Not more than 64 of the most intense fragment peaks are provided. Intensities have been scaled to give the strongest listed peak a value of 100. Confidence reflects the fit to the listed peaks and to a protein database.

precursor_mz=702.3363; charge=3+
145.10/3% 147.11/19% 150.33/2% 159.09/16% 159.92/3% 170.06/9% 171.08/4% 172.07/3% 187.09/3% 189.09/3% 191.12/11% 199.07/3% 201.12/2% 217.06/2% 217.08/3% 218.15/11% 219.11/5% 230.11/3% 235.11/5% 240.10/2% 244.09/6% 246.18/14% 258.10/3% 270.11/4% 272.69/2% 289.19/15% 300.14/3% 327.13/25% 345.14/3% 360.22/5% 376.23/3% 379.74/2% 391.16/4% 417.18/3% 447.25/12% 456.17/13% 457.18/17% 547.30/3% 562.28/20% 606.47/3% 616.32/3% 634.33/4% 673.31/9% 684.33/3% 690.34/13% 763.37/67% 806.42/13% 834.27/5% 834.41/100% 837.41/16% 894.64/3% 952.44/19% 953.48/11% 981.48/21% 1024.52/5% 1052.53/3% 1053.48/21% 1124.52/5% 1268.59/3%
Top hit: [Carbamidomethyl]-RLYGSEAFATDFQDSAAAK
Reliability: 0.70
Other possibilities: none close
Observed mass: 2103.987 Da
Fragment assignments:
- y1, 147.11
- y2, 218.15
- y3, 289.19
- y3^2, 145.10
- y4, 360.22
- y5, 447.25
- y6, 562.28
- y7, 690.34
- y8, 837.41
- y9, 952.44
- y10, 1053.48
- y11, 1124.52
- b4, 547.30
- b5, 634.33
- b6, 763.37
- b7, 834.41
- b8, 981.48
- b11, 1268.59
- y2-NH3, 201.12
- y7-NH3, 673.31
- b5-H2O, 616.32
- a8, 953.48
- int. SE-CO, 189.09
- int. AF-CO, 191.12
- int. SE-H2O, 199.07
- int. SE, 217.08
- int. AF, 219.11
- int. SAA, 230.11
- int. QD, 244.09
- int. GSEA, 345.14
- int. DFQ, 391.16

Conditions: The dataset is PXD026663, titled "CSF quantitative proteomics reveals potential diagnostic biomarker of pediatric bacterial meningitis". Source species: Homo sapiens. Sample details: material: cerebrospinal fluid. The digestion used trypsin. The instrument in this experiment was Q Exactive. Note that fragments of known charge are reported as if singly charged.